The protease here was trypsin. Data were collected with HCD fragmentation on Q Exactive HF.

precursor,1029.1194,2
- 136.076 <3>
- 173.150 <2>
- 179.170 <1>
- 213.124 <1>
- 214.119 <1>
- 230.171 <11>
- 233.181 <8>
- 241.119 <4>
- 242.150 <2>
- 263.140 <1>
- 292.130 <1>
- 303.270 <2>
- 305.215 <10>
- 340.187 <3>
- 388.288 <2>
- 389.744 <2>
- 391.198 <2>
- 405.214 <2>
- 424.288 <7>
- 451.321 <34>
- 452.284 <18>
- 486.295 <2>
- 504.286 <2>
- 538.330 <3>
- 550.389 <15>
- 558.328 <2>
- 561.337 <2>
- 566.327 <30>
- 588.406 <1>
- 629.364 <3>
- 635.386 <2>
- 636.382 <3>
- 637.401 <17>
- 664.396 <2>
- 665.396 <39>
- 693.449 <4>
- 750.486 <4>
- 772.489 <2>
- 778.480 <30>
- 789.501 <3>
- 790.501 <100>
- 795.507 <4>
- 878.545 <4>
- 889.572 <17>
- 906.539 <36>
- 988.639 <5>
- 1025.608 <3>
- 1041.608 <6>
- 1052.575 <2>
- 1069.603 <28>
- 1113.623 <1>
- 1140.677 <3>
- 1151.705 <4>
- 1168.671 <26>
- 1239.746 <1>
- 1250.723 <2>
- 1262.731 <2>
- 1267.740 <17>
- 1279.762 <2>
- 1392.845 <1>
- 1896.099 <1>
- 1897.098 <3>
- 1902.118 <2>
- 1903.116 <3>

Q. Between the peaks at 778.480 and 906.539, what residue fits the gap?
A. The step is 128.059; glutamine (Q) has residue mass 128.059 and matches it.

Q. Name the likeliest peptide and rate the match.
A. {"(tmtpro)-FNVLQYVVPE(me)VK(tmtpro)": 0.90}

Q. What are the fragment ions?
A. immonium Y 136.076; internal PE(me)-CO 213.124; internal NV 214.119; internal PE(me) 241.119; internal LQ 242.150; internal YV 263.140; internal QY 292.130; whole tag 305.215; internal VPE(me) 340.187; internal QYV 391.198; internal LQY 405.214; a1 424.288; y1 451.321; b1 452.284; internal VLQY 504.286; a2 538.330; y2 550.389; b2 566.327; a3 637.401; b3 665.396; y3 693.449; a4 750.486; y4-H2O 772.489; b4 778.480; y4 790.501; a5 878.545; y5 889.572; b5 906.539; y6 988.639; a6 1041.608; b6-NH3 1052.575; b6 1069.603; a7 1140.677; y7 1151.705; b7 1168.671; a8 1239.746; b8-NH3 1250.723; y8-NH3 1262.731; b8 1267.740; y8 1279.762; y9 1392.845

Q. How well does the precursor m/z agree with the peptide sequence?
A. Using the theoretical m/z of 1029.1182, one obtains an error of +1.2 ppm.

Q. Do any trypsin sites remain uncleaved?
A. None present.

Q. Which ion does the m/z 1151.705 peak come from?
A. m/z 1151.705 is identified as y7, representing the last 7 residues (YVVPEVK), charge 1+.